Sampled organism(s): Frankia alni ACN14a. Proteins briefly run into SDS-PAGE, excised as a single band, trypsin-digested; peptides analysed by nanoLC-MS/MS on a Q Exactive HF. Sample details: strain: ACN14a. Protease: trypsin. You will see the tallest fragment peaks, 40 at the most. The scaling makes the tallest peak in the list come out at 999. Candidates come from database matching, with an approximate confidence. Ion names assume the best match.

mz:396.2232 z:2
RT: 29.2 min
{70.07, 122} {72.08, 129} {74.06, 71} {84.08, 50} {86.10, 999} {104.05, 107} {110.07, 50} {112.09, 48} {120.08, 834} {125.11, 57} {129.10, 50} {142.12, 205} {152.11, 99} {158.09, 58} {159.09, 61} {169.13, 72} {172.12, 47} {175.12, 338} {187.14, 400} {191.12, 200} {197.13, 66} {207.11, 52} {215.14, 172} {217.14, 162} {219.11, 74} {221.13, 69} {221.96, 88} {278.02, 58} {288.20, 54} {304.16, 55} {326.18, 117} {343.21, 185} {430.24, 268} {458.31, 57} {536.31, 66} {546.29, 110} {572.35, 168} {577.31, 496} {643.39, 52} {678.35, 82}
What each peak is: 175.12 = y1, 343.21 = y3, 430.24 = y4, 577.31 = y5, 678.35 = y6, 215.14 = b2, 546.29 = b5, 158.09 = y1-NH3, 326.18 = y3-NH3, 207.11 = y4-NH3^2+, 197.13 = b2-H2O, 187.14 = a2, 70.07 = imm. P, 74.06 = imm. T, 86.10 = imm. L/I, 112.09 = imm. R-NH3, 120.08 = imm. F
Candidate: LTFSPAR
Certainty: 99%
PTMs: none; Elemental formula: C36H58N10O10; Bonds covered: 6 of 6; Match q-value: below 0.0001; Measured neutral mass: 790.432 Da; Residues whose order the peaks leave open: none